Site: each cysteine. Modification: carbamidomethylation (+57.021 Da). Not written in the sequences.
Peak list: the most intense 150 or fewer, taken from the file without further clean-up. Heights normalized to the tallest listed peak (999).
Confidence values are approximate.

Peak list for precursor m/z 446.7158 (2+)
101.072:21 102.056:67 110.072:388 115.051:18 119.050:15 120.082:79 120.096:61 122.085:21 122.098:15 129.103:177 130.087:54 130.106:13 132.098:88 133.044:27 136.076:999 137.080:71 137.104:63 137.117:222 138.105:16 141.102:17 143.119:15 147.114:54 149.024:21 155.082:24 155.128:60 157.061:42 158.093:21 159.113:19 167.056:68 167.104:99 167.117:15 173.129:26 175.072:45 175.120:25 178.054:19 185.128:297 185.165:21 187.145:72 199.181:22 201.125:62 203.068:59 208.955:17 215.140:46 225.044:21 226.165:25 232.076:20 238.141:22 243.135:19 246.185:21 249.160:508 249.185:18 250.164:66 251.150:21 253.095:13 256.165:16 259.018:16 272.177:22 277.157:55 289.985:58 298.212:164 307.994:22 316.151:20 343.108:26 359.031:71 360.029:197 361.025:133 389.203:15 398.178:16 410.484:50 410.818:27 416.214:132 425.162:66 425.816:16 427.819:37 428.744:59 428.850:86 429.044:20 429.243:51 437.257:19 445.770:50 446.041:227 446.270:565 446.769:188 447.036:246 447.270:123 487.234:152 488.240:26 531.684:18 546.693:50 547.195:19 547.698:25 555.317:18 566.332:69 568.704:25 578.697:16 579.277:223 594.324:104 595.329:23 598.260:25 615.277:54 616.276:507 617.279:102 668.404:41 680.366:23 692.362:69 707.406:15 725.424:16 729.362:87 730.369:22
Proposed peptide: YIEACAR[+10.0083] (confident)
Modified residues: a heavy SILAC label on R7; Theoretical neutral mass: 891.4148 Da; Matched intensity: 34%; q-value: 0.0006; Neutral mass: 891.417 Da
Peak annotations:
immonium E: 102.056
immonium C(cam): 133.044
immonium Y: 136.076
immonium Y isotope: 137.080
y1-18: 167.117
y1: 185.128
a2: 249.160
a2 isotope: 250.164
y2: 256.165
b2: 277.157
y4: 487.234
y4 isotope: 488.240
y5-18: 598.260
y5: 616.276
y5 isotope: 617.279
y6: 729.362
y6 isotope: 730.369

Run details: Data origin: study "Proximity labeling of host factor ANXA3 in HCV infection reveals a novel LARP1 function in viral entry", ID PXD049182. Conditions of this sample: organism: Homo sapiens; hepatitis C virus; strain: Huh7.5; material: cell lysate streptavidin pull-down; extract: biotinylated proteins, streptavidin enrichment, in-gel trypsin digest. Digestion: trypsin. The fragmentation method was HCD, and the measurements were made on Q Exactive.